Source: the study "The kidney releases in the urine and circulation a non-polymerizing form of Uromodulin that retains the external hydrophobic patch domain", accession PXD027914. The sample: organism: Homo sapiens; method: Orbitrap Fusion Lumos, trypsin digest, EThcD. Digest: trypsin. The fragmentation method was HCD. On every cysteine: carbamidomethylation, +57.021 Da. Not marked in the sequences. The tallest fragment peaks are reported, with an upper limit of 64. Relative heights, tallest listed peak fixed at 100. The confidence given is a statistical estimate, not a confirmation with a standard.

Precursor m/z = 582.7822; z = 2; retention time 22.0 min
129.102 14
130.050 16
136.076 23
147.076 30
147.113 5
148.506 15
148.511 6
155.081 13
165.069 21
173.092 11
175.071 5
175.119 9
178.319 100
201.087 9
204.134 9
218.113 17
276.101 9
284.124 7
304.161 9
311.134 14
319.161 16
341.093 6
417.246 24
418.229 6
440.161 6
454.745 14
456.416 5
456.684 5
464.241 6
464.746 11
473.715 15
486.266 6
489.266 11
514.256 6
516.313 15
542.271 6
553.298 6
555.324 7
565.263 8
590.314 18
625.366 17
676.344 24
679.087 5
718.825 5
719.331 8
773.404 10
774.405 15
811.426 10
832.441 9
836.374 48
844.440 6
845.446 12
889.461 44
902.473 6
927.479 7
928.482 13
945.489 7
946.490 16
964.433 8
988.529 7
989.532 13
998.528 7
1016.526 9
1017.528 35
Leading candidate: M(+15.99)QGELTAVDGK 0.99
Monoisotopic mass: 1163.5492 Da
Mass error: +0.5 ppm
Share of listed intensity explained: 20%
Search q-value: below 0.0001
Neutral mass: 1163.550 Da
Order not shown by the fragments: E4-L5
Assignments: 889.461 is y9 | 1017.528 is y10 | 590.314 is y6 | 319.161 is y3 | 129.102 is y1-H2O | 489.266 is y5 | 276.101 is b2 | 832.441 is y8 | 204.134 is y2 | 418.229 is y4 | 147.113 is y1
Probably mixed in: EAQCCVLER (2+), giving 175.119 is y1 | 201.087 is b2 | 304.161 is y2 | 417.246 is y3 | 516.313 is y4 | 676.344 is y5 | 836.374 is y6 | 964.433 is y7